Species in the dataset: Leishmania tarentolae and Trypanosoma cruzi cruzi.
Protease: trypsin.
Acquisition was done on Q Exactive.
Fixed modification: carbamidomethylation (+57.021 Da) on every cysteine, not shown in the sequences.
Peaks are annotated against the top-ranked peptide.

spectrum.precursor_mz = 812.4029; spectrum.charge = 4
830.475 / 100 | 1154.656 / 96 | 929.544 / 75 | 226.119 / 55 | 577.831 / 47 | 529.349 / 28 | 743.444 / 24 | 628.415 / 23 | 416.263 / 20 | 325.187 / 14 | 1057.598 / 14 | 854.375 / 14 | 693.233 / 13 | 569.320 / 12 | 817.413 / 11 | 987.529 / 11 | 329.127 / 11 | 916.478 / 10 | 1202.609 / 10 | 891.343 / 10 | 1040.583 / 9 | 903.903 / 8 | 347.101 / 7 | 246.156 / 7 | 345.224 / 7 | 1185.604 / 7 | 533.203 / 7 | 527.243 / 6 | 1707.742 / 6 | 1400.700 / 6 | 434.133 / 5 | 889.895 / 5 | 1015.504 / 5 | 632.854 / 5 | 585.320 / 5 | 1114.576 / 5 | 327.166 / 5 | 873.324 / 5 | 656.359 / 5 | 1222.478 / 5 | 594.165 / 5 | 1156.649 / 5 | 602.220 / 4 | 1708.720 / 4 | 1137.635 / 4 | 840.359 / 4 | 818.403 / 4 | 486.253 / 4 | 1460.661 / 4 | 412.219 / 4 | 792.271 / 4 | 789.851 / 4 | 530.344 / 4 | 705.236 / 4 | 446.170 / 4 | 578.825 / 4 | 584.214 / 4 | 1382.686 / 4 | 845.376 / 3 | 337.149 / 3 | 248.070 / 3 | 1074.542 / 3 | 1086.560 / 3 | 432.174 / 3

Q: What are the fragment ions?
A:
y2+ 246.156
y3+ 345.224
y4+ 416.263
y5+ 529.349
y6+ 628.415
y7+ 743.444
y8+ 830.475
y9+ 929.544
y10+ 1057.598
y11+ 1154.656
y11++ 577.831
b5+ 533.203
b6+ 693.233
b8+ 891.343
b11+ 1222.478
b14++ 789.851
b15+ 1707.742
b15++ 854.375
b16++ 903.903
y10-NH3+ 1040.583
y11-NH3+ 1137.635
y11-NH3++ 569.320
y12-H2O++ 632.854
b3-H2O+ 329.127
b8-H2O+ 873.324
b15-H2O++ 845.376
int(QP) 226.119
int(SC) 248.070
int(PQV) 325.187
int(CAD) 347.101
int(PQVS) 412.219
int(SCAD) 434.133
int(KDLE) 486.253
int(PQVSD) 527.243

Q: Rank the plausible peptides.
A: VSCADCPTPYAKDLEVASQPQVSDVLAVAR
Certainty: near certain
Alternatives: nothing close

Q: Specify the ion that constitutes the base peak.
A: You are looking at y8+ at m/z 830.475, which corresponds to the last 8 residues (SDVLAVAR), charge 1+.

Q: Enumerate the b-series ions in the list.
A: b5, b6, b8, b11, b14, b15 and b16.

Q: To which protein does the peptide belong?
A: Pyruvate dehydrogenase E1 component subunit beta (C3747_20g79, A0A2V2XA32, Trypanosoma cruzi), residues 314 to 343.